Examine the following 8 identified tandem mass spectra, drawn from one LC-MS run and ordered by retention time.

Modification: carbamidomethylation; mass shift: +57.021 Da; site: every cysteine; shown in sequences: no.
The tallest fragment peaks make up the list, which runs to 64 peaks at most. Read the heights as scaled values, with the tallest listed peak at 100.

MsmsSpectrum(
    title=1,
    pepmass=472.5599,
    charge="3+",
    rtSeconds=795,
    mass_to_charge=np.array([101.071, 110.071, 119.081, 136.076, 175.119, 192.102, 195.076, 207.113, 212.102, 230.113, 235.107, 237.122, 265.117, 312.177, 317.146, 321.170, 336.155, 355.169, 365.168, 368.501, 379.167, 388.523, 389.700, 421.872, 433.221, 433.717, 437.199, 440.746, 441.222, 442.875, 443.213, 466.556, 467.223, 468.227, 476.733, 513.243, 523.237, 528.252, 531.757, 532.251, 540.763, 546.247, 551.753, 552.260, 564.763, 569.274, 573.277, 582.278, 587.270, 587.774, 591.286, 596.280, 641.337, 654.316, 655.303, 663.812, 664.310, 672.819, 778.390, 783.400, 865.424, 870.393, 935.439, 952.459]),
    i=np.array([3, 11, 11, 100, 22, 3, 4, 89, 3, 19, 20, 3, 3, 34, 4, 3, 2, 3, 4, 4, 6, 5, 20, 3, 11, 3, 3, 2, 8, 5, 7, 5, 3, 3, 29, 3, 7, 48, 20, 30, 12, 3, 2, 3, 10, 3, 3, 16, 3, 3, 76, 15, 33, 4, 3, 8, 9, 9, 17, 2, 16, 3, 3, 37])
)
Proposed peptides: {"AYTQSSHLSEHR": "almost certain"}
Precursor neutral mass: 1414.658 Da
Ion assignments: imm Y = 136.076; a(2) = 207.113; y(10)^2 = 591.286; y(4) = 528.252; y(8) = 952.459; y(2) = 312.177; y(5) = 641.337; y(9)-NH3^2 = 532.251; y(8)^2 = 476.733; y(1) = 175.119; b(2) = 235.107; y(9)-H2O^2 = 531.757; y(6)^2 = 389.700; int TQ = 230.113; y(6) = 778.390; y(10)-H2O^2 = 582.278; y(7) = 865.424; y(9)^2 = 540.763; imm H = 110.071; y(7)^2 = 433.221; y(11)-NH3^2 = 664.310; y(11)^2 = 672.819; y(11)-H2O^2 = 663.812; y(3) = 441.222; b(7)-H2O^2 = 379.167; p-H2O^3 = 466.556; int TQS = 317.146; int TQ-H2O = 212.102; int YT-CO = 237.122; y(8)-NH3 = 935.439; int HLSE = 467.223; imm Q = 101.071; y(5)^2 = 321.170; int YT = 265.117; b(3) = 336.155

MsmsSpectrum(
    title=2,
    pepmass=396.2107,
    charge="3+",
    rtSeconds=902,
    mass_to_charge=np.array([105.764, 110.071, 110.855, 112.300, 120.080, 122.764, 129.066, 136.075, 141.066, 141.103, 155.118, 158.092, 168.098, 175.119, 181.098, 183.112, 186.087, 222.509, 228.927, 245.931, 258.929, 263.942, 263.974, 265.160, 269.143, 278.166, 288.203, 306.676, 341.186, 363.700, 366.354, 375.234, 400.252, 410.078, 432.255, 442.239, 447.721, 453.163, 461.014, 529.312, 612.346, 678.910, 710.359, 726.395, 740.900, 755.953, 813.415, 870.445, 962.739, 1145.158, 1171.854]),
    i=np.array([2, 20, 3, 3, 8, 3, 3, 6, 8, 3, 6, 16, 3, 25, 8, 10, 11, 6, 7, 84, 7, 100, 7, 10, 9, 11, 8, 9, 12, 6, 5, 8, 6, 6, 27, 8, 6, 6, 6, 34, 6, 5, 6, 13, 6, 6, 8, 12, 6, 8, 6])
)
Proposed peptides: {"INAGSNTPGSIR": "highly likely"}
Precursor neutral mass: 1185.610 Da
Ion assignments: y(5) = 529.312; y(4) = 432.255; y(1) = 175.119; y(1)-NH3 = 158.092; y(7)-H2O = 726.395; y(9)-H2O = 870.445; y(5)^2 = 265.160; y(6)-H2O^2 = 306.676; y(3) = 375.234; y(2) = 288.203; y(8)-H2O = 813.415; y(7)-H2O^2 = 363.700; y(6)-H2O = 612.346

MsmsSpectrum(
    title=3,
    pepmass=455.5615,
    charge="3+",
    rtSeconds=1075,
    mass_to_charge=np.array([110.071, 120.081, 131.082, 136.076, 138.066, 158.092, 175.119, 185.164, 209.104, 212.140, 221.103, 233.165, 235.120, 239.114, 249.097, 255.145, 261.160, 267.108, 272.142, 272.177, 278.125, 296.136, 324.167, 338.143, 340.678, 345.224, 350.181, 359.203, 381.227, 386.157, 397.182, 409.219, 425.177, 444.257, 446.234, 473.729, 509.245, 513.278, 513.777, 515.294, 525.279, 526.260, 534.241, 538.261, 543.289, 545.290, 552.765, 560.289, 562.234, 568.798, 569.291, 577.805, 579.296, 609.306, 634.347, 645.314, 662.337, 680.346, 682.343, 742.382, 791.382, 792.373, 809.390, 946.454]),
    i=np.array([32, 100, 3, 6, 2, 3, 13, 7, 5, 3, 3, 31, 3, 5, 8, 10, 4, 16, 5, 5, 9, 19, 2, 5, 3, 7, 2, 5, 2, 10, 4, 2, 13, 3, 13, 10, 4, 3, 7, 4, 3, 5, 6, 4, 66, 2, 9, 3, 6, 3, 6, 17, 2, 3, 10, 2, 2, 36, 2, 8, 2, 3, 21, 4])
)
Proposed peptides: {"FLSAHEHPSSPR": "almost certain"}
Precursor neutral mass: 1363.663 Da
Ion assignments: imm F = 120.081; y(5) = 543.289; y(6) = 680.346; imm H = 110.071; a(2) = 233.165; y(7) = 809.390; int SAH = 296.136; int HE = 267.108; int SAHE = 425.177; y(4) = 446.234; y(1) = 175.119; y(2)-NH3 = 255.145; y(8)^2 = 473.729; y(10)^2 = 552.765; int SAH-H2O = 278.125; int HE-H2O = 249.097; int HE-CO = 239.114; y(5)-NH3 = 526.260; int AHE = 338.143; int AH = 209.104; y(3) = 359.203; b(2) = 261.160; y(9)^2 = 509.245; y(8) = 946.454; int HP = 235.120; y(1)-NH3 = 158.092; y(7)-NH3 = 792.373; y(11)^2 = 609.306; y(5)-H2O = 525.279; y(6)^2 = 340.678; y(6)-H2O = 662.337; y(7)-H2O = 791.382; int LSAH = 409.219

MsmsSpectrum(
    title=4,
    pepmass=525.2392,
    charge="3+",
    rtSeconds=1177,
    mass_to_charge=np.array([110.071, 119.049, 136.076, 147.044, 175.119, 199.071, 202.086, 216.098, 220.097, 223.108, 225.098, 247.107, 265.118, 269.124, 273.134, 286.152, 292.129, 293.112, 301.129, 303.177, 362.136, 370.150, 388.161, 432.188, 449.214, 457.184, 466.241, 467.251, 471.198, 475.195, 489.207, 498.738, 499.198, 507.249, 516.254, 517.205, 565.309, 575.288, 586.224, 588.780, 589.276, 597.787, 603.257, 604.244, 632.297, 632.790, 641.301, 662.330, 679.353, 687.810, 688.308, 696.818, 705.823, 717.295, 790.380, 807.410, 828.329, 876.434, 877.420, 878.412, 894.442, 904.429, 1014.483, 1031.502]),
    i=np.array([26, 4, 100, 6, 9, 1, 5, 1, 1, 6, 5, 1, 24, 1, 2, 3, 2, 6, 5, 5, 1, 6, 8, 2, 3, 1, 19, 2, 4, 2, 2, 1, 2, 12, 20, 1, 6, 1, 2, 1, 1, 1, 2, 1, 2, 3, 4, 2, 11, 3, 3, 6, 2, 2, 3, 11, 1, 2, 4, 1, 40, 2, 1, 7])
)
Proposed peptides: {"YESYHSQNVYQR": "almost certain"}
Precursor neutral mass: 1572.696 Da
Ion assignments: imm Y = 136.076; y(7) = 894.442; imm H = 110.071; a(2) = 265.118; y(8)^2 = 516.254; y(3) = 466.241; y(8)-H2O^2 = 507.249; y(5) = 679.353; y(6) = 807.410; y(1) = 175.119; int SYH = 388.161; y(8) = 1031.502; y(11)-H2O^2 = 696.818; y(4) = 565.309; int SYH-H2O = 370.150; b(2) = 293.112; y(2) = 303.177; int HS = 225.098; int YH = 301.129; y(7)-NH3 = 877.420; y(10)^2 = 641.301; y(6)-NH3 = 790.380; y(2)-NH3 = 286.152; y(3)-NH3 = 449.214; y(10)-NH3^2 = 632.790; y(11)^2 = 705.823; y(7)-H2O = 876.434; y(10)-H2O^2 = 632.297; int YH-CO = 273.134; int SYHS = 475.195; int YQ = 292.129; y(5)-NH3 = 662.330; int SQ = 216.098; y(8)-NH3 = 1014.483; y(9)-NH3^2 = 589.276; y(9)^2 = 597.787; b(3)-H2O = 362.136; int ESYH = 517.205; y(9)-H2O^2 = 588.780

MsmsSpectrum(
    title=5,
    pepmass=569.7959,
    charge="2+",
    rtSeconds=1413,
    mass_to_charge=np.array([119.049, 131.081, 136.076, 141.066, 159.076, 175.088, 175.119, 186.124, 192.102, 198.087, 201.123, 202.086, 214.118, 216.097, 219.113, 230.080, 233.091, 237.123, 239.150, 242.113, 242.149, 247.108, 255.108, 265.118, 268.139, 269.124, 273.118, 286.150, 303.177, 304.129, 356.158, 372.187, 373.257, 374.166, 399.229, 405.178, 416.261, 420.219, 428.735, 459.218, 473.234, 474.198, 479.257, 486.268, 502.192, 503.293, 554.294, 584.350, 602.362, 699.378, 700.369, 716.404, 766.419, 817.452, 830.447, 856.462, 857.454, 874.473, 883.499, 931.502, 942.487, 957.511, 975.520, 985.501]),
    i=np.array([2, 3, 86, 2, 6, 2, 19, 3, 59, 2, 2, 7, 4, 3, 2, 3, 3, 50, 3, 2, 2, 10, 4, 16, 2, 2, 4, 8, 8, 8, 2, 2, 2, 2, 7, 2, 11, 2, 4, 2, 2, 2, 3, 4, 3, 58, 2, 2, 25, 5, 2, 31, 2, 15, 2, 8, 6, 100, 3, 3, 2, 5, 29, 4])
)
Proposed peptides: {"YTGTNVSLQR": "almost certain"}
Precursor neutral mass: 1137.577 Da
Ion assignments: y(8) = 874.473; imm Y = 136.076; y(4) = 503.293; a(2) = 237.123; y(6) = 716.404; y(9) = 975.520; y(5) = 602.362; y(1) = 175.119; b(2) = 265.118; y(7) = 817.452; y(3) = 416.261; b(2)-H2O = 247.108; y(2) = 303.177; y(2)-NH3 = 286.150; y(8)-H2O = 856.462; b(3)-H2O = 304.129; y(8)-NH3 = 857.454; int TG = 159.076; y(6)-NH3 = 699.378; y(9)-H2O = 957.511; y(4)-NH3 = 486.268; y(8)-H2O^2 = 428.735; int GTN = 273.118; int GTN-H2O = 255.108; int NV = 214.118; int TN = 216.097; y(9)-H2O^2 = 479.257; int TG-CO = 131.081; int NV-CO = 186.124; int GTNV = 372.187; int TGTN = 374.166; b(4)-H2O = 405.178; int SL = 201.123; int TN-H2O = 198.087; y(5)-H2O = 584.350; int LQ = 242.149; int TG-H2O = 141.066

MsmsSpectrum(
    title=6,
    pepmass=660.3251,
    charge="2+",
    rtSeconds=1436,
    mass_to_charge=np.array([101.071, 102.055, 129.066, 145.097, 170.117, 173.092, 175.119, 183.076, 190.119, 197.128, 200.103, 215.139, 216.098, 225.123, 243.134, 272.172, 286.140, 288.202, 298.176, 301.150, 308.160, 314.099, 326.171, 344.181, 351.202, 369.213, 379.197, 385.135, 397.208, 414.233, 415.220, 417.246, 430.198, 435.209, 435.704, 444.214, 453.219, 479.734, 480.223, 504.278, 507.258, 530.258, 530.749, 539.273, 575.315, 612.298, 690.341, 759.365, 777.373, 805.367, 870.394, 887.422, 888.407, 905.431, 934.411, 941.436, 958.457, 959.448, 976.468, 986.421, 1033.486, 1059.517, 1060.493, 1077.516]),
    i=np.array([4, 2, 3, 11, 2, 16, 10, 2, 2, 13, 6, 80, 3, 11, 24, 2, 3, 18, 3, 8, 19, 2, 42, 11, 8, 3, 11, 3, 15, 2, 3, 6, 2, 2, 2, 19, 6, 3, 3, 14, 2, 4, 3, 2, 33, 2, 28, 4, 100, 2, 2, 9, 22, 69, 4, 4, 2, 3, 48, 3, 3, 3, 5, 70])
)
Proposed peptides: {"EITAQSDASEIR": "almost certain"}
Precursor neutral mass: 1318.636 Da
Ion assignments: y(7) = 777.373; a(2) = 215.139; y(10) = 1077.516; y(8) = 905.431; y(9) = 976.468; b(3)-H2O = 326.171; y(5) = 575.315; y(6) = 690.341; b(2) = 243.134; y(8)-NH3 = 888.407; y(8)-H2O^2 = 444.214; y(2) = 288.202; int TA = 173.092; b(4)-H2O = 397.208; y(4) = 504.278; b(3) = 344.181; int TA-CO = 145.097; b(2)-H2O = 225.123; y(1) = 175.119; y(8)-H2O = 887.422; int TAQ = 301.150; y(3) = 417.246; y(8)^2 = 453.219; int AQ = 200.103; y(10)-NH3 = 1060.493; imm Q = 101.071; y(7)-H2O = 759.365; y(10)-H2O^2 = 530.258; b(4) = 415.220; y(9)-NH3^2 = 480.223; y(9)-NH3 = 959.448; int QS = 216.098; y(10)-NH3^2 = 530.749; y(9)-H2O^2 = 479.734; int ITAQ = 414.233; y(9)-H2O = 958.457; a(1) = 102.055; b(6)-H2O = 612.298

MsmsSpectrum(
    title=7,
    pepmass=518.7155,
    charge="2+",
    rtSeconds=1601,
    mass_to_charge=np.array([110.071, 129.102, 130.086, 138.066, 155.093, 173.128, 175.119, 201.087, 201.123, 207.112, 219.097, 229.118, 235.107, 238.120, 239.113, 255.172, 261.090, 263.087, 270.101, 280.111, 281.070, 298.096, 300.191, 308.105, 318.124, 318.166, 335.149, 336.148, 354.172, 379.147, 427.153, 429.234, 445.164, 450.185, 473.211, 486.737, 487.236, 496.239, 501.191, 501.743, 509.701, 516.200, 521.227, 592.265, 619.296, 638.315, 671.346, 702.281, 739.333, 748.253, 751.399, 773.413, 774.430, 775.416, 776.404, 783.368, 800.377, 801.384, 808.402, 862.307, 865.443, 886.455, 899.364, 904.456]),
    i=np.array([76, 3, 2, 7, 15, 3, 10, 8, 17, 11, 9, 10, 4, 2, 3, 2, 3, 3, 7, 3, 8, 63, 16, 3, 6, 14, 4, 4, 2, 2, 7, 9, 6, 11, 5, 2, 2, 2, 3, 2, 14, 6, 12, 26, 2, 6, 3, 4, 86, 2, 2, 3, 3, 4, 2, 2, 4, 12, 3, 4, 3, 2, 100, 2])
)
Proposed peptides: {"HCFAWCR": "almost certain"}
Precursor neutral mass: 1035.416 Da
Ion assignments: y(6) = 899.364; y(5) = 739.333; imm H = 110.071; b(2) = 298.096; y(4) = 592.265; y(3) = 521.227; y(6)^2 = 450.185; y(1) = 175.119; b(3)-H2O = 427.153; a(2) = 270.101; b(4) = 516.200; b(3) = 445.164; y(2)-NH3 = 318.124; b(5) = 702.281; b(6) = 862.307; y(2) = 335.149; int CF-CO = 280.111; int CF = 308.105

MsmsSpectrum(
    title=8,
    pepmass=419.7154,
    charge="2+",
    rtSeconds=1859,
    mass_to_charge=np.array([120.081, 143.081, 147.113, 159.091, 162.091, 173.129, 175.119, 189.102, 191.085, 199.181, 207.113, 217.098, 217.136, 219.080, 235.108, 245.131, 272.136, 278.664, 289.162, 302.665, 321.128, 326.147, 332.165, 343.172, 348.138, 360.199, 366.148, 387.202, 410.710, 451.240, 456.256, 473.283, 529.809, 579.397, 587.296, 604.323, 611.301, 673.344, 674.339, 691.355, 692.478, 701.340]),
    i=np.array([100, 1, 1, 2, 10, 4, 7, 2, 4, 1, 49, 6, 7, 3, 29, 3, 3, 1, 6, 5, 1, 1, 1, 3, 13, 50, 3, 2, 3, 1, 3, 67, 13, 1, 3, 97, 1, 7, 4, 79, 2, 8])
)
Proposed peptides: {"FSMLANR": "almost certain"}
Precursor neutral mass: 837.416 Da
Ion assignments: imm F = 120.081; y(5) = 604.323; y(6) = 691.355; y(4) = 473.283; y(3) = 360.199; a(2) = 207.113; b(2) = 235.108; b(3)-H2O = 348.138; y(1) = 175.119; y(6)-H2O = 673.344; int ML-CO = 217.136; b(2)-H2O = 217.098; y(2) = 289.162; y(5)^2 = 302.665; int SM-CO = 191.085; b(3) = 366.148; y(2)-NH3 = 272.136; y(3)-NH3 = 343.172; int ML = 245.131; int SM = 219.080; y(4)-NH3 = 456.256; y(5)-NH3 = 587.296; p-H2O^2 = 410.710; int SML = 332.165

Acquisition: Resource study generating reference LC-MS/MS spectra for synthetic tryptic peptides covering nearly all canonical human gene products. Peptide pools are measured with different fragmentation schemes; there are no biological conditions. Sample details: run type: standard. Fragmentation type: HCD. The peptides are synthetic standards.